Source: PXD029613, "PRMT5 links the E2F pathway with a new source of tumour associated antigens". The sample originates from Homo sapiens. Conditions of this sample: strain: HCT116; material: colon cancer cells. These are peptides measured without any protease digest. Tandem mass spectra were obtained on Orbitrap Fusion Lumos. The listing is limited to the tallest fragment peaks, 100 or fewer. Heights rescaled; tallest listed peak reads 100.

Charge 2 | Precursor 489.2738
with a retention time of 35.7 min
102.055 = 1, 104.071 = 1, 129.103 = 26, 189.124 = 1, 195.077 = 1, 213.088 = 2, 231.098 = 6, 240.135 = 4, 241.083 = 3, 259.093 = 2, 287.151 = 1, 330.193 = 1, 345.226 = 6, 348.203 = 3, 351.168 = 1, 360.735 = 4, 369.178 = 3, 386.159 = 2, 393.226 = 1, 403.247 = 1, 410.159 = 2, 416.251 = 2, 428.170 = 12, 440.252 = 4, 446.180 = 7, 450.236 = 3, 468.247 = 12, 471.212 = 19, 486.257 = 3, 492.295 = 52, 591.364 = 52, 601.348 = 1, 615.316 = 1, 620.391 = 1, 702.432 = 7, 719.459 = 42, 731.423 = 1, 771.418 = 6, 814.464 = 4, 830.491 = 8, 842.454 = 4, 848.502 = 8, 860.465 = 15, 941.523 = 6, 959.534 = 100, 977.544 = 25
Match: EEKVFRAV
P(correct): 0.99
Other candidates: none in contention
Modifications: none; Chemical formula: C44H72N12O13; Calculated mass: 976.5342 Da; Error: -1.2 ppm; Share of listed intensity explained: 55%; Bond coverage: 7 of 7; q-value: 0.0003; Order not fixed by the main ion series: none
Annotation: y2 189.12 | y3 345.23 | y4 492.30 | y5 591.36 | y6 719.46 | y7 848.50 | b2 259.09 | b4 486.26 | b7 860.47 | y6-NH3 702.43 | y7-H2O 830.49 | b2-H2O 241.08 | b3-H2O 369.18 | b4-H2O 468.25 | b5-H2O 615.32 | b6-H2O 771.42 | b7-H2O 842.45 | a1 102.06 | a2 231.10 | precursor 977.54 | internal VFR 403.25